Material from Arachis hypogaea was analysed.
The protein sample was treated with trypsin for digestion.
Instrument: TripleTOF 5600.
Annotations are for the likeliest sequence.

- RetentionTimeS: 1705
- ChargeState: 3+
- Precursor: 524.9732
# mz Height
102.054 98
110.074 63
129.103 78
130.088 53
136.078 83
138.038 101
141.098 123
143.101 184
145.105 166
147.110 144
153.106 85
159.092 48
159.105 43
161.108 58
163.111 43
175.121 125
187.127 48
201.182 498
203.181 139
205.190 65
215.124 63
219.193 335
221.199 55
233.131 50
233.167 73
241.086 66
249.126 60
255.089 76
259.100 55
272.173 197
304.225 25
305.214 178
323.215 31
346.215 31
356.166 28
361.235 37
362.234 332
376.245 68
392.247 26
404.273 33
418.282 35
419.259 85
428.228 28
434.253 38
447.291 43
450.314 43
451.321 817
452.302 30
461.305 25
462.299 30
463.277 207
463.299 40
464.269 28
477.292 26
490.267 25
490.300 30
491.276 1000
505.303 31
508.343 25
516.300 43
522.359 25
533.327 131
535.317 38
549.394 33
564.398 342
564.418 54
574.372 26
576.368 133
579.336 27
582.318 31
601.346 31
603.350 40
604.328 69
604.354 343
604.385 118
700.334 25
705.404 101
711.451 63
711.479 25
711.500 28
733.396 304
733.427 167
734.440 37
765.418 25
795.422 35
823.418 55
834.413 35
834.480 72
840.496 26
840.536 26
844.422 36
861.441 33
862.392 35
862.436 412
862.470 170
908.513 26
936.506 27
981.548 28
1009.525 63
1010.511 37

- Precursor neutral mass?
  1571.898 Da, i.e. (m/z − 1.00728) × 3.

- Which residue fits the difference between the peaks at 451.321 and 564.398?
  With a residue mass of 113.084, leucine or isoleucine (L/I) matches the gap of 113.077.

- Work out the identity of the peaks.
  y1 +K[iTRAQ8plex]: 451.321
y2 +L: 564.398
y3 +F: 711.479
b1 +[iTRAQ8plex]-G: 362.234
b2 +E: 491.276
b3 +I: 604.354
b4 +E: 733.396
b5 +E: 862.436
b6 +F: 1009.525
b5-H2O: 844.422
a2: 463.277
a3: 576.368
a4: 705.404
immonium E: 102.054
intact tag: 305.214

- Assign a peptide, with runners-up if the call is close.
  [iTRAQ8plex]-GEIEEFLK[iTRAQ8plex] (confident)